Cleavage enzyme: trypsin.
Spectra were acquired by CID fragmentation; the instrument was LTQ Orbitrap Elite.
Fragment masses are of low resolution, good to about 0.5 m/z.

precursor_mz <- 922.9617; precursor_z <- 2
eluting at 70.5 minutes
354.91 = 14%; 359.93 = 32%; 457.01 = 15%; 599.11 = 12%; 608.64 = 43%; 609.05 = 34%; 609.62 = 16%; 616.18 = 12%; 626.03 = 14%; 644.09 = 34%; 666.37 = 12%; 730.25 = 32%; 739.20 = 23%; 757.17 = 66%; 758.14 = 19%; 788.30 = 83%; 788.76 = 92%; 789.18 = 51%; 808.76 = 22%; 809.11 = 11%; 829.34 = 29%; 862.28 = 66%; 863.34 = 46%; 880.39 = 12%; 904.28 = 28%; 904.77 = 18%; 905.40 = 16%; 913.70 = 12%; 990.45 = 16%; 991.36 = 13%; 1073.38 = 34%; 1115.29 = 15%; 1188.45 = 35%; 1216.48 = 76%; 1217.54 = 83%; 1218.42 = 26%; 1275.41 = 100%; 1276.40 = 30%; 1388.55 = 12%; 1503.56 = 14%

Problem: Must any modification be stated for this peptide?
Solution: No, there is none to report.

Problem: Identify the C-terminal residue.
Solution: It is lysine (K).

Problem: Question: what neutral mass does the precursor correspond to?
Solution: Taking the proton mass 1.00728 off the m/z and then multiplying by 2 gives 1843.909 Da.

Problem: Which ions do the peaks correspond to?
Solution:
457.01	b_4
599.11	y_5-NH3
616.18	y_5
730.25	y_6
808.76	y_14++
829.34	y_7
913.70	parent-H2O++
1073.38	y_9
1115.29	b_10
1188.45	y_10
1275.41	y_11
1276.40	y_11 iso1
1388.55	y_12
1503.56	y_13

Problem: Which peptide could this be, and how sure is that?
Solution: EVIDISDDEVNEQVLK 0.99

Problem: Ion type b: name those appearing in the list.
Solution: b4 and b10.

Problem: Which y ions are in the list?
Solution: y5, y6, y7, y9, y10, y11, y12, y13 and y14.